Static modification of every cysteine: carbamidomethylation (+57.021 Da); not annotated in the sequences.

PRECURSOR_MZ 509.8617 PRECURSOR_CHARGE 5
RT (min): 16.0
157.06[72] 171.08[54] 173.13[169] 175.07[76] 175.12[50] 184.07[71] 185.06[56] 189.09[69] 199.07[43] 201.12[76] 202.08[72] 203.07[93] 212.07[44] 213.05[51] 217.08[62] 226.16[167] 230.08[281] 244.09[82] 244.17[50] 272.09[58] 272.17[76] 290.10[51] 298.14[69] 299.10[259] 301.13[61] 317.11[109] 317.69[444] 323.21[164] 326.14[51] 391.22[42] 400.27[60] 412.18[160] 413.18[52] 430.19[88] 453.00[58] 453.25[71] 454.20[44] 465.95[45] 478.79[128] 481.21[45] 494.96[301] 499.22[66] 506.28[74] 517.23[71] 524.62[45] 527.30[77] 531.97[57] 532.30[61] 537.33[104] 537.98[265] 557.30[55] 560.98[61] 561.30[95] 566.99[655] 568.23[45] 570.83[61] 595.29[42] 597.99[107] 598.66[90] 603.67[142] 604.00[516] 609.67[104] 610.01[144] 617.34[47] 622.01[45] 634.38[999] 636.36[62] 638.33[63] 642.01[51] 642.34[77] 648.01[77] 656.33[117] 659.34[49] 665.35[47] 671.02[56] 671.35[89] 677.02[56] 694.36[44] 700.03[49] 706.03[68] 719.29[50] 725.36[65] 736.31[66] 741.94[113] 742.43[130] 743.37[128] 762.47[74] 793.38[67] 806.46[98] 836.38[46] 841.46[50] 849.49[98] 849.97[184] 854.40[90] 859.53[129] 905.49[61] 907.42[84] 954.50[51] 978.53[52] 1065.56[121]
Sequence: NDSLSSDQSESVRPSPPKPHRPK
How sure: very strong, 99%
Modifications: none | Explained intensity: 63% | Cleavages seen: 18 of 22 | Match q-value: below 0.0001 | Observed mass: 2544.272 Da | Order taken from the database: N1-D2, V12-R13, P14-S15, P22-K23
What each peak is: 244.17 is y2, 400.27 is y3, 537.33 is y4, 634.38 is y5, 317.69 is y5²⁺, 762.47 is y6, 859.53 is y7, 478.79 is y8²⁺, 570.83 is y10²⁺, 465.95 is y12³⁺, 741.94 is y13²⁺, 494.96 is y13³⁺, 806.46 is y14²⁺, 537.98 is y14³⁺, 849.97 is y15²⁺, 566.99 is y15³⁺, 609.67 is y16³⁺, 648.01 is y17³⁺, 706.03 is y19³⁺, 230.08 is b2, 317.11 is b3, 430.19 is b4, 517.23 is b5, 719.29 is b7, 226.16 is y2-H2O, 841.46 is y15-NH3²⁺, 905.49 is y16-NH3²⁺, 212.07 is b2-H2O, 213.05 is b2-NH3, 299.10 is b3-H2O, 412.18 is b4-H2O, 499.22 is b5-H2O, 202.08 is a2, 157.06 is SS-H2O internal, 173.13 is SL-CO internal, 175.07 is SS internal, 185.06 is DS-H2O internal, 189.09 is SE-CO internal, 199.07 is SE-H2O internal, 201.12 is SL internal, 203.07 is DS internal, 217.08 is SE internal, 244.09 is DQ internal, 272.09 is SSD-H2O internal, 290.10 is SSD internal, 323.21 is PPK internal, 391.22 is PHR internal, 610.01 is y16³⁺ iso1

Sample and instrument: The sample originates from Mus musculus. The sample: strain: C57; material: sensorimotor cortex homogenate; treatment: alpha-synuclein preformed fibrils; time: 3 months post-injection; extract: phosphopeptide enrichment (PolyMAC). Peptides were generated by digestion with trypsin. Which instrument and fragmentation? Orbitrap Fusion Lumos and HCD.